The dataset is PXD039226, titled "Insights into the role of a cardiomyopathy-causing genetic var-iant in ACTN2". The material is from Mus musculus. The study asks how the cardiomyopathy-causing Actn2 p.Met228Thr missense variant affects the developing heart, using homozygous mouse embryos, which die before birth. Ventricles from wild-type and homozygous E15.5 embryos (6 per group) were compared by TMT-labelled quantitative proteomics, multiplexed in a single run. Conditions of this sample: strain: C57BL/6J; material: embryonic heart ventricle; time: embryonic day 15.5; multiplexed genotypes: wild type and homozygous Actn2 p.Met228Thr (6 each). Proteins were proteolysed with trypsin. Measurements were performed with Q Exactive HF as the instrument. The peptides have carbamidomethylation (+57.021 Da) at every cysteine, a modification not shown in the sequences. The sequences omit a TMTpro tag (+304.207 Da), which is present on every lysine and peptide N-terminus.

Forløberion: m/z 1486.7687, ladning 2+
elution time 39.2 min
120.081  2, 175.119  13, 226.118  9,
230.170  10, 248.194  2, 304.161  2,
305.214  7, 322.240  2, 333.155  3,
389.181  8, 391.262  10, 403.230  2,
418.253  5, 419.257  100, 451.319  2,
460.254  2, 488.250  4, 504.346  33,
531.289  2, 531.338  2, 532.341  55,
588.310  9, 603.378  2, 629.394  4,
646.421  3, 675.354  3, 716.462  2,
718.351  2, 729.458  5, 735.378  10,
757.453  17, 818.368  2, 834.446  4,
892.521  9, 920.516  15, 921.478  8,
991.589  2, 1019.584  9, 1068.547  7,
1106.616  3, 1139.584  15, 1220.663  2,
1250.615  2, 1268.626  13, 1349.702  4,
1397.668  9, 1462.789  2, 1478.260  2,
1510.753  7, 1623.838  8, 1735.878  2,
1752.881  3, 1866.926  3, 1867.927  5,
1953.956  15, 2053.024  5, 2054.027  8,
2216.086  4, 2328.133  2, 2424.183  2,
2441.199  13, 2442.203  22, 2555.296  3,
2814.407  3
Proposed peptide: NLPQYVSNELLEEAFSVFGQVER, 99%
Calculated monoisotopic mass: 2971.5252 Da | Source protein: Non-POU domain-containing octamer-binding protein (Nono, Q99K48) | Protein's organism: Mus musculus
Identified fragments:
y1	175.119
y2	304.161
y3	403.230
y4	531.289
y5	588.310
y6	735.378
y7	834.446
y8	921.478
y9	1068.547
y10	1139.584
y11	1268.626
y12	1397.668
y13	1510.753
y14	1623.838
y15	1752.881
y16	1866.926
y17	1953.956
y18	2053.024
y19	2216.086
y21	2441.199
b1	419.257
b2	532.341
b3	629.394
b4	757.453
b5	920.516
b6	1019.584
b7	1106.616
b8	1220.663
b9	1349.702
b10	1462.789
y6-17	718.351
y11-18	1250.615
y21-17	2424.183
a1	391.262
a2	504.346
a4	729.458
a5	892.521
a6	991.589
precursor-17^2+	1478.260
internal-PQ	226.118
internal-FGQ	333.155
internal-PQY	389.181
internal-PQYV	488.250
imm F	120.081
whole tag	305.214
y16 isotope	1867.927
y18 isotope	2054.027
y21 isotope	2442.203